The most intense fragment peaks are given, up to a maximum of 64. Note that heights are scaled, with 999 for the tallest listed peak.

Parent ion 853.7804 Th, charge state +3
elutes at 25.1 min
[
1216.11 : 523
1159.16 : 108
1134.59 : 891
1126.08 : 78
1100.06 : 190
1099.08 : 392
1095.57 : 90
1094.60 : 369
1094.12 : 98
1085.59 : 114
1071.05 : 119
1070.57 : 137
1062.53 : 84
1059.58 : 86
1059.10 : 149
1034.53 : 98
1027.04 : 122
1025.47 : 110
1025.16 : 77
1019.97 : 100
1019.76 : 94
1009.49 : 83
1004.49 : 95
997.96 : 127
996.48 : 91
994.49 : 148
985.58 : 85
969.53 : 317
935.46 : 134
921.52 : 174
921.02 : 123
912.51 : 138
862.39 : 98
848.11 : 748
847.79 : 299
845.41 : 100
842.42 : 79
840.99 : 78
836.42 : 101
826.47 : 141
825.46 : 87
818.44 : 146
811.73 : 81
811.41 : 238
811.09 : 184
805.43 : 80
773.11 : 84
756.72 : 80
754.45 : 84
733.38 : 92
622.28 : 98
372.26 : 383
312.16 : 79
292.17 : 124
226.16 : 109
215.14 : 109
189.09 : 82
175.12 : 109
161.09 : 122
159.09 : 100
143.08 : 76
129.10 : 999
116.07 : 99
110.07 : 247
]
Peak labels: 175.12 y1, 912.51 y18++, 969.53 y19++, 1027.04 y20++, 1070.57 y21++, 1099.08 y22++, 1134.59 y23++, 756.72 y23+++, 1216.11 y24++, 292.17 b2, 622.28 b6, 1126.08 y23-NH3++, 848.11 p-NH3+++
Putative peptide: KYAGSDNGSAANRPEAEKLIAAVAR
P(correct): 90%
Formula: C108H179N35O37
Precursor mass error: -0.3 ppm
Matched intensity: 34%
Cleavages seen: 8 of 24
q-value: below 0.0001

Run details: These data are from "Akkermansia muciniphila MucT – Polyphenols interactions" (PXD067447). Species sampled: Akkermansia muciniphila ATCC BAA-835. Sample conditions: strain: MucT (ATCC BAA-835); material: cells; medium: basal medium; treatment: vehicle control; time: 21 h. Digestion of the proteins employed trypsin. Measured on Orbitrap Exploris 480 (HCD).